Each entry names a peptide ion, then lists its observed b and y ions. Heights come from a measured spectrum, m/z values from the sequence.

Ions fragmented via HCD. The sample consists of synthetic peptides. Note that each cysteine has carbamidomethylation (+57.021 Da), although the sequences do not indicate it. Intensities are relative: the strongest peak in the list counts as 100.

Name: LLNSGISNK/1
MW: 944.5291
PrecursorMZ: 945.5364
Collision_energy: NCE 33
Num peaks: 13
147.113 12 y1
227.175 23 b2
261.156 29 y2
341.218 26 b3
348.188 100 y3
428.250 8 b4
461.272 22 y4
485.272 49 b5
518.293 48 y5
598.356 17 b6
605.325 58 y6
719.368 67 y7
832.452 17 y8

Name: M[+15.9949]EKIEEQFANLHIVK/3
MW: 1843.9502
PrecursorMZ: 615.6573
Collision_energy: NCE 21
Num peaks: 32
147.113 44 y1
246.181 27 y2
277.085 6 b2
359.265 19 y3
362.229 8 y6++
388.678 8 b6++
397.748 17 y7++
452.708 100 b7++
471.282 40 y8++
496.324 35 y4
526.242 67 b8++
535.311 21 y9++
561.760 42 b9++
599.833 12 y10++
609.408 23 y5
618.782 27 b10++
647.307 12 b5
664.354 4 y11++
675.324 27 b11++
720.896 10 y12++
723.451 94 y6
743.853 40 b12++
776.349 21 b6
784.943 12 y13++
794.488 94 y7
800.395 52 b13++
849.465 6 y14++
849.930 69 b14++
904.408 58 b7
941.557 52 y8
1051.476 10 b8
1069.615 4 y9

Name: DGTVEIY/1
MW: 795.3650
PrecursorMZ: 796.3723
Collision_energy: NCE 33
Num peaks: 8
173.056 4 b2
182.081 35 y1
274.103 100 b3
295.165 15 y2
373.172 39 b4
424.208 2 y3
502.214 54 b5
615.298 4 b6

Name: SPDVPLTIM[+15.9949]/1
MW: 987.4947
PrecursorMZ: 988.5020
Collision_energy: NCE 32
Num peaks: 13
166.053 41 y1
185.092 7 b2
279.137 28 y2
300.119 79 b3
380.185 20 y3
399.187 40 b4
493.269 5 y4
496.240 12 b5
590.322 100 y5
609.324 8 b6
689.390 3 y6
710.372 5 b7
823.456 3 b8

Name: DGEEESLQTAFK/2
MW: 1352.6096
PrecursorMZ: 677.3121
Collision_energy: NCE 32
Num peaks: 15
147.113 45 y1
173.056 81 b2
294.181 69 y2
302.098 100 b3
365.218 50 y3
431.141 28 b4
466.266 90 y4
560.183 8 b5
594.325 28 y5
647.216 5 b6
707.409 22 y6
794.441 64 y7
923.483 47 y8
1052.526 36 y9
1181.568 1 y10

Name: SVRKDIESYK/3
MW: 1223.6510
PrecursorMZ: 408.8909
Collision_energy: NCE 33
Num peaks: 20
147.113 94 y1
187.108 13 b2
293.669 90 b5++
310.176 34 y2
343.209 18 b3
350.211 7 b6++
397.208 54 y3
414.732 7 b7++
458.248 12 b8++
471.304 23 b4
519.783 20 y8++
526.251 48 y4
569.317 24 y9++
586.331 100 b5
639.335 18 y5
699.415 7 b6
754.362 6 y6
828.457 14 b7
882.457 3 y7
915.489 7 b8

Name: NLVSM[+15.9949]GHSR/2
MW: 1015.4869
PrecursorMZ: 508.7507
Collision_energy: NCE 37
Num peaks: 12
175.119 13 y1
228.134 73 b2
262.151 15 y2
327.203 30 b3
345.653 17 y6++
395.187 5 y7++
399.210 5 y3
451.729 5 y8++
456.231 35 y4
603.267 13 y5
690.299 100 y6
789.367 67 y7

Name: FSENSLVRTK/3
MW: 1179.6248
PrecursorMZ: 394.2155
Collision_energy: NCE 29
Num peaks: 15
147.113 8 y1
235.108 12 b2
248.160 8 y2
308.711 4 y5++
352.227 12 y6++
404.262 40 y3
409.248 32 y7++
473.769 22 y8++
478.193 3 b4
503.330 100 y4
517.285 88 y9++
565.225 3 b5
616.414 44 y5
703.446 62 y6
817.489 62 y7

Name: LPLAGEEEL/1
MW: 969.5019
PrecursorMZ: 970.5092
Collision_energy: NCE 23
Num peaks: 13
211.144 7 b2
324.228 6 b3
390.187 3 y3
395.265 27 b4
452.287 11 b5
519.230 2 y4
576.251 5 y5
581.329 48 b6
647.288 32 y6
710.372 68 b7
760.372 18 y7
839.415 100 b8
857.425 40 y8

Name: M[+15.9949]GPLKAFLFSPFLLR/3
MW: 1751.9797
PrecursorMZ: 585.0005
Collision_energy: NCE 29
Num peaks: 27
175.119 5 y1
205.064 5 b2
274.681 1 y4++
288.203 3 y2
302.117 2 b3
323.208 54 y5++
366.724 15 y6++
381.204 5 b7++
401.287 9 y3
437.746 4 b8++
440.258 1 y7++
511.281 5 b9++
543.296 3 b5
548.355 20 y4
554.797 5 b10++
614.333 5 b6
645.408 100 y5
669.900 1 y11++
732.440 51 y6
761.401 23 b7
774.969 2 y13++
803.479 3 y14++
874.486 33 b8
879.509 31 y7
992.593 5 y8
1021.554 9 b9
1108.586 5 b10

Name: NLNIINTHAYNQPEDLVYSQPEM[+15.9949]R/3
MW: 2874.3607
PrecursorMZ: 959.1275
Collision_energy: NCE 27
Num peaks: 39
175.119 4 y1
228.134 32 b2
322.154 4 y2
342.177 23 b3
455.261 17 b4
463.705 4 y7++
513.240 1 y8++
548.250 67 y4
568.345 6 b5
634.823 4 b11++
676.308 18 y5
698.852 13 b12++
740.343 18 y12++
763.340 46 y6
804.372 3 y13++
811.900 1 b14++
861.394 10 y14++
869.413 27 b15++
920.495 3 b8
925.955 17 b16++
926.404 100 y7
975.489 11 b17++
991.532 5 b9
1025.472 33 y8
1046.973 2 y17++
1057.021 3 b18++
1097.497 3 y18++
1138.556 9 y9
1154.595 11 b10
1211.061 10 y20++
1253.583 9 y10
1267.603 5 y21++
1268.638 14 b11
1324.624 10 y22++
1382.626 4 y11
1396.697 38 b12
1479.678 16 y12
1737.819 2 b15
1949.972 2 b17

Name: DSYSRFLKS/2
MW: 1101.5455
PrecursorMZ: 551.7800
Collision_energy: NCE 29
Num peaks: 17
106.050 5 y1
203.066 14 b2
234.145 33 y2
347.229 2 y3
366.130 2 b3
378.669 2 b6++
450.751 19 y7++
453.162 2 b4
494.267 29 y8++
499.259 10 b8++
609.263 11 b5
650.398 4 y5
737.430 21 y6
756.331 22 b6
869.415 100 b7
900.494 15 y7
997.510 5 b8

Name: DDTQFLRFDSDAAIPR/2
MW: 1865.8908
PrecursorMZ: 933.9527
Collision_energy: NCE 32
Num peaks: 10
175.119 13 y1
272.172 33 y2
527.330 93 y5
729.389 33 y7
818.926 100 y14++
876.439 40 y15++
991.484 13 y9
1138.516 13 b9
1340.575 33 b11
1482.650 7 b13

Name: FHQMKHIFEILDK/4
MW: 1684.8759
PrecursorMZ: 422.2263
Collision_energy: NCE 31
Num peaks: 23
147.113 70 y1
188.116 5 y3++
244.658 2 y4++
262.140 100 y2
285.135 80 b2
375.224 96 y3
400.199 5 b9+++
405.197 47 b6++
413.193 23 b3
461.739 45 b7++
488.308 35 y4
507.785 3 y8++
513.610 5 y12+++
535.274 28 b8++
544.234 9 b4
599.795 37 b9++
617.350 12 y5
656.337 9 b10++
672.329 6 b5
701.382 3 y11++
764.419 7 y6
809.388 4 b6
922.472 4 b7